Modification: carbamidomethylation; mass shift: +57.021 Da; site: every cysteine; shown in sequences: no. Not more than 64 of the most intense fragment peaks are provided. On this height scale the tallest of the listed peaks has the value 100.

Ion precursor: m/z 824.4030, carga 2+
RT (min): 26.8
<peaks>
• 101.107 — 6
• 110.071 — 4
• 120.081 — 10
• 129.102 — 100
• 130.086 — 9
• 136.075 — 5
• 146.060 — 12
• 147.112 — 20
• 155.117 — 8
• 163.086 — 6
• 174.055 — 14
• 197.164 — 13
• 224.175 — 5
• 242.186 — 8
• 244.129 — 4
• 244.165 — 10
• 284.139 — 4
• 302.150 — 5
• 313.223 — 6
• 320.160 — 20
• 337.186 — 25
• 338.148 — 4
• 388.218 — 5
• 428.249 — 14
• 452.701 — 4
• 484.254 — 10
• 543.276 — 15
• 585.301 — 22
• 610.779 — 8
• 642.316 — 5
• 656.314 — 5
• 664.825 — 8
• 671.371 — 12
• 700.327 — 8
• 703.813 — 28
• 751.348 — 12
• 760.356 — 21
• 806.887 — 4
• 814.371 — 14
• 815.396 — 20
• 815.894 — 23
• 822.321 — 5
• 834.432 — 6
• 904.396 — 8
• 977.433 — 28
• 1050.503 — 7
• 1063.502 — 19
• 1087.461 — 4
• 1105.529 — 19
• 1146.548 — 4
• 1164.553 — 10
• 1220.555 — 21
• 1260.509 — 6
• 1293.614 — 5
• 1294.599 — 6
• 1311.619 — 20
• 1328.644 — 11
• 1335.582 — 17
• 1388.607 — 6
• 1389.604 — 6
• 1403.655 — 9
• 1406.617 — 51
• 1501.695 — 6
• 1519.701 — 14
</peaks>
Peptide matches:
  KIADDKYNDTFW(kyn)K	0.90
Chemical formula: C75H110N18O24; Calculated mass: 1646.7940 Da; Mass error: -1.6 ppm; Explained intensity: 82%; Bonds covered: 12 of 12; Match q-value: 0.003; Protein: Endoplasmin (HSP90B1, P14625); Residues: 474-486; Residues the ladder does not order: none
Peak identities:
<peaks>
• 101.107 — 6 (a1)
• 110.071 — 4 (?)
• 120.081 — 10 (imm. F)
• 129.102 — 100 (y1-H2O)
• 130.086 — 9 (y1-NH3)
• 136.075 — 5 (imm. Y)
• 146.060 — 12 (?)
• 147.112 — 20 (y1)
• 155.117 — 8 (?)
• 163.086 — 6 (?)
• 174.055 — 14 (?)
• 197.164 — 13 (?)
• 224.175 — 5 (b2-H2O)
• 242.186 — 8 (b2)
• 244.129 — 4 (internal DK)
• 244.165 — 10 (?)
• 284.139 — 4 (?)
• 302.150 — 5 (?)
• 313.223 — 6 (b3)
• 320.160 — 20 (y2-NH3)
• 337.186 — 25 (y2)
• 338.148 — 4 (internal FW(kyn))
• 388.218 — 5 (?)
• 428.249 — 14 (b4)
• 452.701 — 4 (?)
• 484.254 — 10 (y3)
• 543.276 — 15 (b5)
• 585.301 — 22 (y4)
• 610.779 — 8 (y9 2+)
• 642.316 — 5 (?)
• 656.314 — 5 (b11 2+)
• 664.825 — 8 (?)
• 671.371 — 12 (b6)
• 700.327 — 8 (y5)
• 703.813 — 28 (y11 2+)
• 751.348 — 12 (b12 2+)
• 760.356 — 21 (y12 2+)
• 806.887 — 4 (?)
• 814.371 — 14 (y6)
• 815.396 — 20 (prec-H2O 2+)
• 815.894 — 23 (prec-NH3 2+)
• 822.321 — 5 (?)
• 834.432 — 6 (b7)
• 904.396 — 8 (?)
• 977.433 — 28 (y7)
• 1050.503 — 7 (?)
• 1063.502 — 19 (b9)
• 1087.461 — 4 (?)
• 1105.529 — 19 (y8)
• 1146.548 — 4 (b10-H2O)
• 1164.553 — 10 (b10)
• 1220.555 — 21 (y9)
• 1260.509 — 6 (?)
• 1293.614 — 5 (b11-H2O)
• 1294.599 — 6 (b11-NH3)
• 1311.619 — 20 (b11)
• 1328.644 — 11 (?)
• 1335.582 — 17 (y10)
• 1388.607 — 6 (y11-H2O)
• 1389.604 — 6 (y11-NH3)
• 1403.655 — 9 (?)
• 1406.617 — 51 (y11)
• 1501.695 — 6 (b12)
• 1519.701 — 14 (y12)
</peaks>

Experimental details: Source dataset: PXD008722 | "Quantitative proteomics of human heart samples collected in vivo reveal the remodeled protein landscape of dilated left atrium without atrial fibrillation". Organism of origin: Homo sapiens. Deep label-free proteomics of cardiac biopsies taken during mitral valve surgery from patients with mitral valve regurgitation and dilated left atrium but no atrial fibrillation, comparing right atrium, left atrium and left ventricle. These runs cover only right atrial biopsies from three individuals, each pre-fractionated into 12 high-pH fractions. Recorded for this sample: material: right atrium biopsy; clinical group: mitral valve regurgitation; fraction: 11. The peptides result from digestion with trypsin. For these measurements the instrument was Q Exactive and fragmentation was done by HCD.